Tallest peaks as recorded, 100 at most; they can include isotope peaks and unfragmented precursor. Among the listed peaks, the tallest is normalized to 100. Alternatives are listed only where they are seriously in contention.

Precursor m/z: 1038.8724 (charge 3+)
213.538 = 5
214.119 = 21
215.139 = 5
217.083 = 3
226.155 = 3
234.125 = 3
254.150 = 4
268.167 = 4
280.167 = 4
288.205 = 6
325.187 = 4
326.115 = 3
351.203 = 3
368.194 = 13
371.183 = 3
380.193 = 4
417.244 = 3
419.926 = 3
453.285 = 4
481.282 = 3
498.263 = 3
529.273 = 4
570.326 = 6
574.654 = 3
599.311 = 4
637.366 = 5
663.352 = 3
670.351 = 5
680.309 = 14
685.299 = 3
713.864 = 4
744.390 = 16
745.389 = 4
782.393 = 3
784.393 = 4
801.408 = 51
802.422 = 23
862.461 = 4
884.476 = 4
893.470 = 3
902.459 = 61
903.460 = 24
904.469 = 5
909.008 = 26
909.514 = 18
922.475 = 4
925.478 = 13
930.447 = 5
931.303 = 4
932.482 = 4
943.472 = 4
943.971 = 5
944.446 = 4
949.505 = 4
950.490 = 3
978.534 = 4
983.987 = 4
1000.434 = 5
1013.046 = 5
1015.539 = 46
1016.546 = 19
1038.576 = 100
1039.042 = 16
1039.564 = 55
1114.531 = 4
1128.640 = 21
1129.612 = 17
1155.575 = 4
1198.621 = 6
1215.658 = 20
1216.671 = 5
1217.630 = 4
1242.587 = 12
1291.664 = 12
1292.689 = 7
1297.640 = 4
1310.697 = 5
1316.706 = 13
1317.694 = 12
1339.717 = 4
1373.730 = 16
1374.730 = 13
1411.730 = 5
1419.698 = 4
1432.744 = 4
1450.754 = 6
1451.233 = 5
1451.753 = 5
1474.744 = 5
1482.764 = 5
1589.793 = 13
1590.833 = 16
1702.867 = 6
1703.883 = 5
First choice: (ac)-GPGLTLC(cam)AKGC(cam)AAILDTGTSLITGPTEEIR, probability 0.55; else GPGLTLC(cam)AK(ac)GC(cam)AAILDTGTSLITGPTEEIR, probability 0.35
The fragments leave the site open.
Protein match: Napsin-A (NAPSA, O96009) | Position in protein: 268-297
Labelled peaks, assuming the first: 215.139 -> int LT, 217.083 -> int DT, 268.167 -> int PGL, 288.205 -> y2, 417.244 -> y3, 744.390 -> y6, 745.389 -> y6 iso1, 784.393 -> y7-NH3, 801.408 -> y7, 902.459 -> y8, 903.460 -> y8 iso1, 904.469 -> y8 iso2, 922.475 -> b9-H2O, 1015.539 -> y9, 1016.546 -> y9 iso1, 1128.640 -> y10, 1198.621 -> y11-NH3, 1215.658 -> y11, 1216.671 -> y11 iso1, 1316.706 -> y12, 1373.730 -> y13, 1374.730 -> y13 iso1, 1450.754 -> y28-H2O^2+, 1451.233 -> y28-NH3^2+, 1589.793 -> y15, 1702.867 -> y16, 1703.883 -> y16 iso1

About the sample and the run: Sample source (organism): Homo sapiens. Sample conditions: material: lung tissue; clinical group: adjacent non-malignant lung tissue; method: nanoLC-MS/MS, Q Exactive Plus, data-dependent, label-free. Fragmentation method: HCD.